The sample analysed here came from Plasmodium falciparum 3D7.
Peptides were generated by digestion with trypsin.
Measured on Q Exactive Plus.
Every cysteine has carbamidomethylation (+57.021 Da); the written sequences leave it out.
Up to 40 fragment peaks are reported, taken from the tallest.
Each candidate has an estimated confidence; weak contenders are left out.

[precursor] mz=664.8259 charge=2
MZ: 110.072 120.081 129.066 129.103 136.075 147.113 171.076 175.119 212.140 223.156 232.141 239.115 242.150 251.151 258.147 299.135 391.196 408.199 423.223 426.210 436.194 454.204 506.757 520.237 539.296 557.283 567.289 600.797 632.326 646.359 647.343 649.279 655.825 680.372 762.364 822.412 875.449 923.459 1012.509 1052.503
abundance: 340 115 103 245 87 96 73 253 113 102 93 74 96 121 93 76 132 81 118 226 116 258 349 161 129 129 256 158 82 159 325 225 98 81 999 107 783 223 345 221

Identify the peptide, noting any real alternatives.
GASTHILEESER 99%

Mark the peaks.
110.072 = imm H, 129.066 = b_2, 175.119 = y_1, 223.156 = int. HI-28, 239.115 = int. TH, 251.151 = int. HI, 299.135 = b_4-18, 391.196 = y_3, 426.210 = a_5, 436.194 = b_5-18, 454.204 = b_5, 506.757 = y_8^2, 520.237 = y_4, 539.296 = a_6, 557.283 = y_9^2, 567.289 = b_6, 600.797 = y_10^2, 649.279 = y_5, 655.825 = prec-18^2, 680.372 = b_7, 762.364 = y_6, 875.449 = y_7, 1012.509 = y_8